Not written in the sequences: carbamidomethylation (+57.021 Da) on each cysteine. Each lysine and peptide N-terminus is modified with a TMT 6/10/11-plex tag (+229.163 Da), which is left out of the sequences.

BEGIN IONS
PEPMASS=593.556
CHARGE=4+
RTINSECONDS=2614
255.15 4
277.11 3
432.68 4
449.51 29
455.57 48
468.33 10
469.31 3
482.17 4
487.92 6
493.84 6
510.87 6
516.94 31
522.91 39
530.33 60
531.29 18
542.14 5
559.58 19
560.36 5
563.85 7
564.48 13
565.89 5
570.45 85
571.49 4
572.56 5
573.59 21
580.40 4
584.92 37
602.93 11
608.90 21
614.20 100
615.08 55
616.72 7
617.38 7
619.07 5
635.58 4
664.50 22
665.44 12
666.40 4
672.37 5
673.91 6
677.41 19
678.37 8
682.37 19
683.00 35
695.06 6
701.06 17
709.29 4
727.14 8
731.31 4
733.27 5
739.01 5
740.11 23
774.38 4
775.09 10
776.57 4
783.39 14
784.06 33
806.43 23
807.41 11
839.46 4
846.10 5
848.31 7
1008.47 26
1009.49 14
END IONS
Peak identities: 255.15 y2-NH3; 455.57 y12³⁺; 468.33 y4; 469.31 y4+i; 522.91 y14³⁺; 530.33 b3; 531.29 b3+i; 570.45 y10²⁺; 573.59 b8²⁺; 614.20 y11²⁺; 616.72 b9²⁺; 664.50 y6; 677.41 b4; 678.37 b4+i; 682.37 y12²⁺; 701.06 b17³⁺; 740.11 y13²⁺; 776.57 b12²⁺; 783.39 y14²⁺; 806.43 b5; 807.41 b5+i; 1008.47 b7; 1009.49 b7+i
Suggested sequence: QGDFESDHSGYVRPVPVPR - 0.99
PTMs: only the fixed ones
Formula: C102[13C]4H160N29[15N]O32
Theoretical neutral mass: 2370.1919 Da
Matched intensity: 57%
Backbone bonds with an ion: 11 of 18
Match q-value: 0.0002
Species: Homo sapiens
Neutral mass: 2370.195 Da
Order not fixed by the main ion series: Q1-D3, G10-V12, P14-V15, P16-V17, P18-R19

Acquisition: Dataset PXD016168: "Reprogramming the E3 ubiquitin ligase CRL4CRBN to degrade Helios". The sample material stems from Homo sapiens. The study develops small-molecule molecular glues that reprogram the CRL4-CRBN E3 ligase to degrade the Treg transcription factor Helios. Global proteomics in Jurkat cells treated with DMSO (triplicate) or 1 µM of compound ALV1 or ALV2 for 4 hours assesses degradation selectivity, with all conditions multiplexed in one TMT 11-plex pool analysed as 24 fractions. Experimental condition: run type: fraction series; strain: Jurkat; material: cells; health: T-cell acute lymphoblastic leukemia cell line; time: 4 hours; tmt channels: vehicle (DMSO) x3, ALV1 1 µM, ALV2 1 µM; fraction: 9. Proteins were digested with trypsin. Instrument: Orbitrap Fusion Lumos, CID. Expect fragment mass errors of up to 0.5 m/z.